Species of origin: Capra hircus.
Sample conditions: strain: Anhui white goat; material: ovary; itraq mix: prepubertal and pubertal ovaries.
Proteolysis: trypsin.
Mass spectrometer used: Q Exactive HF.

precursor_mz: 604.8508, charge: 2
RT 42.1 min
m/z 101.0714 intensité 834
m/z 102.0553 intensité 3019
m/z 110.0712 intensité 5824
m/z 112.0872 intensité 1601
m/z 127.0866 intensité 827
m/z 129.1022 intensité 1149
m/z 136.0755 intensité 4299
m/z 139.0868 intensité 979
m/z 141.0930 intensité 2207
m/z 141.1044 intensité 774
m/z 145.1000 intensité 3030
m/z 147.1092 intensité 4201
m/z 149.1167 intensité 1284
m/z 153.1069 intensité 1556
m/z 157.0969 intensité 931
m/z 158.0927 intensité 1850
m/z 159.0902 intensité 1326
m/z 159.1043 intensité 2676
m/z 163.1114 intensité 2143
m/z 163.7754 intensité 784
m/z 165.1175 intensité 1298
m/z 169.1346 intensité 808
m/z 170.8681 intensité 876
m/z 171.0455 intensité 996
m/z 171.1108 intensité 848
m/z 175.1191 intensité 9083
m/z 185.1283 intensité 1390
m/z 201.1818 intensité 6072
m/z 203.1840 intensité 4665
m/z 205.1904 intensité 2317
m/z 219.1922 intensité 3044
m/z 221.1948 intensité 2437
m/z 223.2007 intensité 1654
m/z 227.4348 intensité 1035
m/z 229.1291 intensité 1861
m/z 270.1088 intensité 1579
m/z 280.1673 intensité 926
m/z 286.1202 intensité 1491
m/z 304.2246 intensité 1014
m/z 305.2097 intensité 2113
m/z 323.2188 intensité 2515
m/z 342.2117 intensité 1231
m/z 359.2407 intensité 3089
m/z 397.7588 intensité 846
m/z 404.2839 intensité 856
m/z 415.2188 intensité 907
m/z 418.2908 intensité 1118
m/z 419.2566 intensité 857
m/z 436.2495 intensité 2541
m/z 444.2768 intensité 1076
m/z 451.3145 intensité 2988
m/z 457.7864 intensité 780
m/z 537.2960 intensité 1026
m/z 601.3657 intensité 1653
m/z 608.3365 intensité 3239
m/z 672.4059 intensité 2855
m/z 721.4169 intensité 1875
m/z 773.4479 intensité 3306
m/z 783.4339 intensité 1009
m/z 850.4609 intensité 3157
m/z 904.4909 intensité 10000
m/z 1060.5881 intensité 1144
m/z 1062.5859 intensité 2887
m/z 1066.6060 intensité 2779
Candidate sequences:
1) (+304.21)-MTALELAR, 99%
Precursor error: -2.6 ppm
Share of listed intensity explained: 32%
Cleavages seen: 6 of 7
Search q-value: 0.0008
Neutral mass: 1207.687 Da
Order not shown by the fragments: L6-A7
Fragment annotation: 175.1191: y1, 359.2407: y3, 601.3657: y5, 672.4059: y6, 773.4479: y7, 436.2495: b1, 537.2960: b2, 608.3365: b3, 721.4169: b4, 850.4609: b5, 158.0927: y1-NH3, 229.1291: y2-NH3, 342.2117: y3-NH3, 415.2188: int TALE, 102.0553: imm E, 112.0872: imm R-NH3, 305.2097: cleaved tag